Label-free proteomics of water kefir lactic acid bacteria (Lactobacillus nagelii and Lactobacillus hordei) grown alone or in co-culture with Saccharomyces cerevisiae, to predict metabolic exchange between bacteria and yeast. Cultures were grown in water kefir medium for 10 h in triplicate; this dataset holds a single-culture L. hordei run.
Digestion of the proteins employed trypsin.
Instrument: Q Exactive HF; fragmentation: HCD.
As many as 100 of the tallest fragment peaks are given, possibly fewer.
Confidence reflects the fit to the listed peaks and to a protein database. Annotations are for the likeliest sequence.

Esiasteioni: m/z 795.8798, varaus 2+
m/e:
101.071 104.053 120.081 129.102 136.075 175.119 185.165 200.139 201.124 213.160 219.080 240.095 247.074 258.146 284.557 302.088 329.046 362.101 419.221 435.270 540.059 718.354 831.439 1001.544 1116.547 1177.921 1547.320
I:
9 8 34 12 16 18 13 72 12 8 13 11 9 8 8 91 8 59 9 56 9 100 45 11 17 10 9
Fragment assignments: 419.221: y4 | 718.354: y7 +PAM | 831.439: y8 +L | 1001.544: y10 +GL | 247.074: b2 +DM | 362.101: b3 +D | 129.102: y1-H2O | 219.080: a2 | 101.071: immonium Q | 104.053: immonium M
Candidate: DMDLDGLLPAMQSGK
Assignment confidence: 0.90
Mods: none; Formula: C66H111N17O24S2; Calculated mass: 1589.7429 Da; Precursor error: +1.3 ppm; Backbone bonds with an ion: 6 of 14; Protein: Amino acid ABC transporter substrate-binding protein (BSQ50_11600, A0A3Q8CHY2); Protein positions: 90-104; Measured neutral mass: 1589.745 Da; Order taken from the database: D1-M2, L4-D5, G6-L7, P9-M11, Q12-K15